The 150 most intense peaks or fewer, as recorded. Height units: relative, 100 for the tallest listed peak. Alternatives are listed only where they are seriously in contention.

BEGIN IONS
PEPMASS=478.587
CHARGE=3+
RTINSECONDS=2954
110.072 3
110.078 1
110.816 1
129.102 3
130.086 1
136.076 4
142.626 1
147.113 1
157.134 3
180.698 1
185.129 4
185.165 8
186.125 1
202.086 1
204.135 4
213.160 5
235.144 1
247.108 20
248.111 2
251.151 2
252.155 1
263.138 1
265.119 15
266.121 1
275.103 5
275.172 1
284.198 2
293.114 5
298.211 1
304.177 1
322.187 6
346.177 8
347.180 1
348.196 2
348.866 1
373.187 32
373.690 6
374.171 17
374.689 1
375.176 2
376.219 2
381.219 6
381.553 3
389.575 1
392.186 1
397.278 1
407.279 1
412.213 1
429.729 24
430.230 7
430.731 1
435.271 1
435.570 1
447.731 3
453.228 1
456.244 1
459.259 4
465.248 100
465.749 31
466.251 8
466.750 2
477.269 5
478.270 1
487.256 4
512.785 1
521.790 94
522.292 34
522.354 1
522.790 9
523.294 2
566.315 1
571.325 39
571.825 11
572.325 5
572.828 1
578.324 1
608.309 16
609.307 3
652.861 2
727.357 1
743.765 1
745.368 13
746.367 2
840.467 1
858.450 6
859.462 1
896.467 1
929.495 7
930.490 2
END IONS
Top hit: EYVIALHMTTAGK - 0.99
PTMs: none | Formula: C64H104N16O19S | Theoretical neutral mass: 1432.7384 Da | Matched intensity: 92% | Neutral mass: 1432.739 Da
Marked peaks: 465.248 (y9^2), 521.790 (y10^2), 571.325 (y11^2), 522.292 (y10^2 isotope), 373.187 (y7^2), 465.749 (y9^2 isotope), 429.729 (y8^2), 374.171 (b3-H2O), 608.309 (y6), 265.119 (a2), 745.368 (y7), 571.825 (y11^2 isotope), 522.790 (y10^2 2nd isotope), 185.165 (internal-VI-CO), 466.251 (y9^2 2nd isotope), 430.230 (y8^2 isotope), 929.495 (y9), 322.187 (internal-ALH), 381.219 (y11^3), 373.690 (y7^2 isotope), 858.450 (y8), 275.103 (b2-H2O), 293.114 (b2), 572.325 (y11^2 2nd isotope), 213.160 (internal-VI), 487.256 (b4-H2O), 136.076 (imm. Y), 459.259 (y5-H2O), 185.129 (internal-IA), 204.135 (y2), 110.072 (imm. H), 157.134 (internal-IA-CO), 609.307 (y6 isotope), 129.102 (y1-H2O), 381.553 (y11^3 isotope), 466.750 (y9^2 3rd isotope), 746.367 (y7 isotope), 375.176 (b3-H2O isotope), 376.219 (y4), 348.196 (y10^3), 251.151 (internal-LH), 284.198 (internal-VIA), 523.294 (y10^2 3rd isotope), 930.490 (y9 isotope), 652.861 (y12^2), 512.785 (y10-H2O^2), 435.271 (internal-IALH), 147.113 (y1), 186.125 (y2-H2O), 235.144 (internal-YV-CO), 430.731 (y8^2 2nd isotope), 266.121 (a2 isotope), 130.086 (y1-NH3), 456.244 (y9-H2O^2), 572.828 (y11^2 3rd isotope), 275.172 (y3), 727.357 (y7-H2O), 392.186 (b3), 453.228 (internal-ALHM), 397.278 (internal-VIAL), 435.570 (y12^3), 298.211 (internal-IAL), 263.138 (internal-YV), 252.155 (internal-LH isotope)

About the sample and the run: The sample analysed here came from Homo sapiens. Enzyme used for proteolysis: trypsin. For these spectra the fragmentation method was HCD.